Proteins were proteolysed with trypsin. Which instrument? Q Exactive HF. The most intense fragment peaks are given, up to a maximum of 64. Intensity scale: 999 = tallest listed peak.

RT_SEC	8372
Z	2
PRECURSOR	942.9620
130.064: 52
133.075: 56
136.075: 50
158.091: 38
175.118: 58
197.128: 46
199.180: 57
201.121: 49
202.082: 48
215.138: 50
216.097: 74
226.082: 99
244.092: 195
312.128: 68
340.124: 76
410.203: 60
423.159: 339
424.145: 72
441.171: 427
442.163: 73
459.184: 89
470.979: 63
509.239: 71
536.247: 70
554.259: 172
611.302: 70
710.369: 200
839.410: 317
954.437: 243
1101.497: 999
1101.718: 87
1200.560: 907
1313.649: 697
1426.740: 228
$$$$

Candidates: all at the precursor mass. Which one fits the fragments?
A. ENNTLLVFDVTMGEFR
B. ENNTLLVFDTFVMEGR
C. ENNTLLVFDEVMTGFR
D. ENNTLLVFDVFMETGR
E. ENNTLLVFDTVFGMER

It's C: ENNTLLVFDEVMTGFR. Matches (b and y ions) = 9 for A, 9 for B, 11 for C, 9 for D and 9 for E.

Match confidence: 0.99
Fragment annotation: 1101.497 y9+ | 1200.560 y10+ | 1313.649 y11+ | 441.171 b4-H2O+ | 839.410 y7+ | 954.437 y8+ | 1426.740 y12+ | 710.369 y6+ | 244.092 b2+ | 554.259 b5-H2O+ | 226.082 b2-H2O+ | 459.184 b4+ | 340.124 b3-H2O+ | 216.097 a2+ | 442.163 b4-NH3+ | 611.302 y5+ | 175.118 y1+ | 215.138 internal-TL | 197.128 internal-TL-H2O | 158.091 y1-NH3+